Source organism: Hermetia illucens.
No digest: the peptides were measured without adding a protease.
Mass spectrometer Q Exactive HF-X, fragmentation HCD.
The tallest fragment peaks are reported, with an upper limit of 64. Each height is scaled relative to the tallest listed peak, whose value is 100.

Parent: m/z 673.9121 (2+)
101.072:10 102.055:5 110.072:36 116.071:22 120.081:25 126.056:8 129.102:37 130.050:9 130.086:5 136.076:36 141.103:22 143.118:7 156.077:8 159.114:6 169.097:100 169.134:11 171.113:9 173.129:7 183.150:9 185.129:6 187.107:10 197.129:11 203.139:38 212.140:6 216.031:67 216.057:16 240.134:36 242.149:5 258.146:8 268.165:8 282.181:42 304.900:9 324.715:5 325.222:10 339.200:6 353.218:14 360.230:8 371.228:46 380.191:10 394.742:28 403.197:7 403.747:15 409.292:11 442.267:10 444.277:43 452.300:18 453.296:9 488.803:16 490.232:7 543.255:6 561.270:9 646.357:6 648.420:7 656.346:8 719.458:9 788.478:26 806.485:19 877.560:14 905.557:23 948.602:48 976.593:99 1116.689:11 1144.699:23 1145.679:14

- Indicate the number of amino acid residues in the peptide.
  14 residues.

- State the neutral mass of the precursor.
  Mass (neutral) 1345.810 Da, computed as (m/z − 1.00728) × 2.

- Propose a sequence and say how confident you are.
  RVPVPVASVAPALA, almost certain

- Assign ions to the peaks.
  b(10)	976.593
a(10)	948.602
y(4)	371.228
b(9)-H2O(2+)	444.277
int PAL	282.181
y(2)	203.139
int APA	240.134
b(8)-H2O(2+)	394.742
b(8)-H2O	788.478
b(12)	1144.699
b(9)	905.557
b(8)	806.485
b(4)	452.300
b(10)(2+)	488.803
b(8)(2+)	403.747
a(9)	877.560
y(4)-H2O	353.218
a(12)	1116.689
y(5)	442.267
b(7)	719.458
int VAS	258.146
int PVA	268.165
b(7)(2+)	360.230
b(6)	648.420
y(2)-H2O	185.129
int VAPA	339.200

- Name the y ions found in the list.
  y2, y4 and y5.